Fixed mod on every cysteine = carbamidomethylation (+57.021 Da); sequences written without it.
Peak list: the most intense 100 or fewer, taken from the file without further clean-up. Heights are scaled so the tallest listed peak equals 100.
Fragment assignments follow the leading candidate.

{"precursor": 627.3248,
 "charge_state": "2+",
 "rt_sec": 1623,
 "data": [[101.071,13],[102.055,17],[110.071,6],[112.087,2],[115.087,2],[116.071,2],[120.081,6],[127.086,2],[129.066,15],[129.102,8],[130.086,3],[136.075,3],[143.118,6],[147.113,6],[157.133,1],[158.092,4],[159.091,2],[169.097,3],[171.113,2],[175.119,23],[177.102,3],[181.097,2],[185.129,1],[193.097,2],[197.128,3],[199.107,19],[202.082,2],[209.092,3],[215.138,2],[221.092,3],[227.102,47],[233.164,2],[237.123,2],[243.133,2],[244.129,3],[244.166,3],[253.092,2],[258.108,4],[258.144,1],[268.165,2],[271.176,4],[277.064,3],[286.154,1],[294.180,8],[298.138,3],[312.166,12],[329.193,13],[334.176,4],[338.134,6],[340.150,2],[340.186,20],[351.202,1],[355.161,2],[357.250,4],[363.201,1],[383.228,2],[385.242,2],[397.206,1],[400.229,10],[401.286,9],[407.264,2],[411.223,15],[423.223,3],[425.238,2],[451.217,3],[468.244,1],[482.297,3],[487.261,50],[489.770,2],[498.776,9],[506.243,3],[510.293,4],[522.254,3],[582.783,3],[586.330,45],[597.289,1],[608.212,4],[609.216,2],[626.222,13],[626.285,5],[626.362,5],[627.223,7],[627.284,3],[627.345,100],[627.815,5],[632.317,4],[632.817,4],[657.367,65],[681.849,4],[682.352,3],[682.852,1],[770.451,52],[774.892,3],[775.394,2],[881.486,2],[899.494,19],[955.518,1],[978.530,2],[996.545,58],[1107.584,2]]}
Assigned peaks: 101.071 [a2] | 102.055 [imm. E] | 112.087 [imm. R-NH3] | 129.066 [b2] | 143.118 [internal AV-CO] | 157.133 [internal LA-CO] | 158.092 [y1-NH3] | 169.097 [internal AP] | 171.113 [internal AV] | 175.119 [y1] | 185.129 [internal LA] | 199.107 [internal EP-CO] | 209.092 [internal EP-H2O] | 215.138 [internal EL-CO] | 227.102 [internal EP] | 243.133 [internal EL] | 258.108 [b3] | 258.144 [internal AVS] | 298.138 [internal AEP] | 312.166 [y3-NH3] | 329.193 [y3] | 340.186 [internal PEL] | 355.161 [b4] | 400.229 [y4] | 411.223 [internal PELA] | 487.261 [y5] | 489.770 [y10-H2O++] | 498.776 [y10++] | 510.293 [internal PELAV] | 586.330 [y6] | 597.289 [b6] | 657.367 [y7] | 770.451 [y8] | 881.486 [y9-H2O] | 899.494 [y9] | 978.530 [y10-H2O] | 996.545 [y10] | 1107.584 [y11-H2O]
Candidate: GAEPELAVSAPGR, high
Molecular formula: C53H88N16O19; Mass error: -4.9 ppm; Bonds covered: 10 of 12; Protein match: Galactokinase (GALK1, P51570); Location: 25-37; Species: Homo sapiens; Stretches of unproven order: G1-A2, P11-G12

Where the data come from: The biological material was derived from Homo sapiens. Experimental condition: clinical group: histologically normal; time: adult; material: liver; extract: basic reversed-phase peptide fractionation; method: basic reversed-phase fractionation, LTQ Orbitrap Velos; fraction: 13. Ion dissociation was performed by HCD.